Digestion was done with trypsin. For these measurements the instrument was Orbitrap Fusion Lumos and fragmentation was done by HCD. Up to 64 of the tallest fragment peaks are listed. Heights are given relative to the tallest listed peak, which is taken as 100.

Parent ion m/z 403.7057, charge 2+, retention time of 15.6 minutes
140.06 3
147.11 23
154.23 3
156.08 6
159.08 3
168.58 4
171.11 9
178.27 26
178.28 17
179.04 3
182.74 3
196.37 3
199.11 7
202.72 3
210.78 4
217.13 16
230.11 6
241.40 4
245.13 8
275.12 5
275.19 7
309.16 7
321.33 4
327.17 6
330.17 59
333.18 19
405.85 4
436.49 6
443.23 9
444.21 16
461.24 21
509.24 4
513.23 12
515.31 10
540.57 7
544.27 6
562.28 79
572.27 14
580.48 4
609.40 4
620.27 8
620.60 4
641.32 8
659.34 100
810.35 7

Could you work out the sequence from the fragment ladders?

The precursor sits at m/z 403.7057 with charge 2+, so the neutral mass is 805.397 Da.

y series, C-terminal residue first, counted from water plus a proton (19.018):
y1 147.11: +128.09 = K
y? 333.18: +186.07 = a mass that would fit W, or A + D, or E + G
y? 461.24: +128.06 = Q
y? 562.28: +101.04 = T
y? 659.34: +97.06 = P
Final y -> MH+: 147.06 = F

The steps fix FPTQ<186.07>K, where a mass stands for residues that they leave open.

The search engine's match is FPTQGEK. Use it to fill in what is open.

186.07 Da is GE, whose residues add up to 186.064.
Whole peptide: calculated 805.397 Da, measured 805.397.

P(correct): 0.99
Assigned peaks: 147.11: y1; 171.11: int. PT-CO; 199.11: int. PT; 217.13: a2; 230.11: int. TQ; 245.13: b2; 309.16: int. PTQ-H2O; 327.17: int. PTQ; 330.17: y6^2+; 333.18: y3; 443.23: y4-H2O; 444.21: y4-NH3; 461.24: y4; 513.23: int. PTQGE; 544.27: y5-H2O; 562.28: y5; 641.32: y6-H2O; 659.34: y6